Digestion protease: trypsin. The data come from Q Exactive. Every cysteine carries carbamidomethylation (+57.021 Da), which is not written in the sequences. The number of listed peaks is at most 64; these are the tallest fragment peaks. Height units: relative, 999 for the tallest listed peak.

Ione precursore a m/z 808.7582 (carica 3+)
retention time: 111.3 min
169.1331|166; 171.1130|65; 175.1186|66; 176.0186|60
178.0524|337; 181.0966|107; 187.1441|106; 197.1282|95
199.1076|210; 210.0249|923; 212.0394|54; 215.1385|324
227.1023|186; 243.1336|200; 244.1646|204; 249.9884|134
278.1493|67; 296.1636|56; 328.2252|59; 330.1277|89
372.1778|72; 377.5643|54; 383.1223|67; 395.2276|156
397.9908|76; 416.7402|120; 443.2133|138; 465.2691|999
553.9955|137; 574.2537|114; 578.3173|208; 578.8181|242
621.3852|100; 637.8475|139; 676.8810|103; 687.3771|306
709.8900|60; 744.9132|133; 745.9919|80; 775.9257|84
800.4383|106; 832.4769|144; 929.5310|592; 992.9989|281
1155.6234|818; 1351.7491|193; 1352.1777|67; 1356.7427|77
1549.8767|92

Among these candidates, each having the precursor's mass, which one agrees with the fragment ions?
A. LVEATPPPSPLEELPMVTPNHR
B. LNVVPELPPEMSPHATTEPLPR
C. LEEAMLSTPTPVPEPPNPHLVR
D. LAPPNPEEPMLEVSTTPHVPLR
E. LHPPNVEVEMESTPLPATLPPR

C, i.e. LEEAMLSTPTPVPEPPNPHLVR. b and y ions matched to peaks: 1 for A, 1 for B, 13 for C, 2 for D and 1 for E.

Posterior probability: 0.99
Marked peaks:
465.2691	y8^2+
1155.6234	y10
929.5310	y8
215.1385	a2
578.8181	y10^2+ 13C
199.1076	TP internal
578.3173	y10^2+
243.1336	b2
1351.7491	y12
227.1023	PE internal
169.1331	PV-CO internal
395.2276	PTPV internal
832.4769	y7
443.2133	b4
416.7402	y7^2+
574.2537	b5
181.0966	TP-H2O internal
621.3852	y5
197.1282	PV internal
330.1277	EEA internal
372.1778	b3
175.1186	y1
171.1130	TP-CO internal